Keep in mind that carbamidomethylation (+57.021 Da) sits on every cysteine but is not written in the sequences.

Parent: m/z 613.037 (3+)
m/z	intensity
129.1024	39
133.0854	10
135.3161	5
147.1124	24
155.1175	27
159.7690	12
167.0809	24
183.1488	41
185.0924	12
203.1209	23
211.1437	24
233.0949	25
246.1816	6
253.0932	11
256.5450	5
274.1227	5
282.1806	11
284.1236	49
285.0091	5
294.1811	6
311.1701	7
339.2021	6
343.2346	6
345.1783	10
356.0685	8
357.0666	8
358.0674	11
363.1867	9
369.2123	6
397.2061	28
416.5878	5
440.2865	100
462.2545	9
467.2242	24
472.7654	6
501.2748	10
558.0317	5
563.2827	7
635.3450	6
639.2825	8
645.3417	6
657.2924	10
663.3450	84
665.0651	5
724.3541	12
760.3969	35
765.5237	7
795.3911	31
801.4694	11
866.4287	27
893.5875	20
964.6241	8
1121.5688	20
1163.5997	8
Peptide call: HDTLPVPLAGALVLPPVK
Reliability: 0.99
Alternative assignments: none
Modifications: none
Molecular formula: C87H145N21O22
Calculated monoisotopic mass: 1836.0873 Da
Bond coverage: 12 of 17
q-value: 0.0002
Species: Homo sapiens
Neutral mass: 1836.089 Da
Order not fixed by the main ion series: H1-D2, T3-L4, P5-V6, L12-L14
Assignments: y1-H2O (129.1024), y1 (147.1124), y2 (246.1816), b2 (253.0932), int. PLA (282.1806), int. PVP (294.1811), int. PLAG (339.2021), y3 (343.2346), y4 (440.2865), b4 (467.2242), b9(2+) (472.7654), b10(2+) (501.2748), b6-H2O (645.3417), b6 (663.3450), b7 (760.3969), y7 (765.5237), y9 (893.5875), y10 (964.6241)

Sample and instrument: The sample originates from Homo sapiens. The sample: material: cerebrospinal fluid. The protein sample was treated with trypsin for digestion. MS used: Q Exactive. Fragment m/z values are singly charged equivalents where a charge could be assigned, and as recorded otherwise.